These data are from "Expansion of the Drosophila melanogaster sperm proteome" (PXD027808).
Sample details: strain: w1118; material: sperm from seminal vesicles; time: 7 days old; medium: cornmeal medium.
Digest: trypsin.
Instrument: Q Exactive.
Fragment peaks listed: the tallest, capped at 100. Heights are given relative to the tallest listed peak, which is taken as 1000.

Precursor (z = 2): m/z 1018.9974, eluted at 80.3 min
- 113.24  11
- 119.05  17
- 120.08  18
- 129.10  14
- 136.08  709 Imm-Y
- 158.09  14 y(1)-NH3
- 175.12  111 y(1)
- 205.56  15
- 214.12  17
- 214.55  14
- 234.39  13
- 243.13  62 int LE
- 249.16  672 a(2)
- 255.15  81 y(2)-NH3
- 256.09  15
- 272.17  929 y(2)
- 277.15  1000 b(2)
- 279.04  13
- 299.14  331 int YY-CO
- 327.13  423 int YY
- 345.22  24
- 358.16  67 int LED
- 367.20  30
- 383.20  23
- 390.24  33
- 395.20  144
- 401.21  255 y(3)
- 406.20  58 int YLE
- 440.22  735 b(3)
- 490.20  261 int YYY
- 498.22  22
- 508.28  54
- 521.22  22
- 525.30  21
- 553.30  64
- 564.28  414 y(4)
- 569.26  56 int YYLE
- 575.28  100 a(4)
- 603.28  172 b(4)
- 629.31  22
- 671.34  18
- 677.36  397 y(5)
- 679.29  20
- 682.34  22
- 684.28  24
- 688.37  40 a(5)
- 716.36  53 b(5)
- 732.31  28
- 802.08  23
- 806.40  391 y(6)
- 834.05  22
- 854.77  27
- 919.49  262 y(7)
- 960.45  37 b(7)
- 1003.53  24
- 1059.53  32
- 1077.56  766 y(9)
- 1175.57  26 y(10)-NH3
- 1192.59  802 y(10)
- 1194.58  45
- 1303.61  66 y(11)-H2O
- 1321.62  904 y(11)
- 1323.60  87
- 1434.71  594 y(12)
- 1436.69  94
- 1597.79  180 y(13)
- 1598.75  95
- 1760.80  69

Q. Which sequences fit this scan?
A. IYYYLEDGTLEIYEPR
Confidence: confident

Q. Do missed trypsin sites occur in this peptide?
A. It has none.

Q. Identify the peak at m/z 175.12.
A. Ion: y(1). m/z: 175.12. Corresponds to the last residue (R), charge 1+.

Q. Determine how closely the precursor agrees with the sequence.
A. Referenced to the computed m/z of 1018.9962, the error is +1.2 ppm.